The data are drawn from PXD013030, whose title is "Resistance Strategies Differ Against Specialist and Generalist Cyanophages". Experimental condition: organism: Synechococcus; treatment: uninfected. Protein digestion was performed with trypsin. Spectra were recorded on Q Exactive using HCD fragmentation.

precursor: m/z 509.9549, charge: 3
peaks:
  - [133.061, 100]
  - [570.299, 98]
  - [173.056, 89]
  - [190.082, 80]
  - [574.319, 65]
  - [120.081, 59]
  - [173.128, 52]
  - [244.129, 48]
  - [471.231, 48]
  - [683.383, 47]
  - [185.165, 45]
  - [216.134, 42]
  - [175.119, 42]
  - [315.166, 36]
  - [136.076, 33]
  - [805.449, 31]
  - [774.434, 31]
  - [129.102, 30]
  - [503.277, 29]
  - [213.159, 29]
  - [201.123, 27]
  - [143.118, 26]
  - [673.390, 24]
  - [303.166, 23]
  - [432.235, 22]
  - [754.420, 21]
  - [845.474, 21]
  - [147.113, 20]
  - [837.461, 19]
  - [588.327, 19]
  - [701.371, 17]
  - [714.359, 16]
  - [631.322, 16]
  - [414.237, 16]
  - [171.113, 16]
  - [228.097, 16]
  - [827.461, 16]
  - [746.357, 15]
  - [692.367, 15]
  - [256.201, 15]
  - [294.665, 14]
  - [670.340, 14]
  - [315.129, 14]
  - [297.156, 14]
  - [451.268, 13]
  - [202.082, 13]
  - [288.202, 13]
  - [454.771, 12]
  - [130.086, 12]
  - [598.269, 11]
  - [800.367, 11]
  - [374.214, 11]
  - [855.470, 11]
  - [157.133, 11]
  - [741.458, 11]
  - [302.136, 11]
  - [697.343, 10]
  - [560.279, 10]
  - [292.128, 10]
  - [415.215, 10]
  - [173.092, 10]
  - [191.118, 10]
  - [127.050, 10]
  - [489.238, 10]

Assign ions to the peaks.
147.113 (y1 +K); 503.277 (y4 +DQL); 574.319 (y5 +A); 673.390 (y6 +V); 774.434 (y7 +T); 845.474 (y8 +A); 471.231 (b4); 570.299 (b5 +V); 683.383 (b6 +L); 754.420 (b7 +A); 855.470 (b8 +T); 129.102 (y1-H2O); 130.086 (y1-NH3); 827.461 (y8-H2O); 414.237 (y8-H2O^2); 837.461 (b8-H2O); 315.129 (internal QAD)

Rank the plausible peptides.
RQADVLATVADQLK
Estimated confidence: 99%

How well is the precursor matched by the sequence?
A theoretical m/z of 509.9545 puts the error at +0.8 ppm.

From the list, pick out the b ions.
b4, b5, b6, b7 and b8.

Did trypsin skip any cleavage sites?
Total missed: 1 (after R1).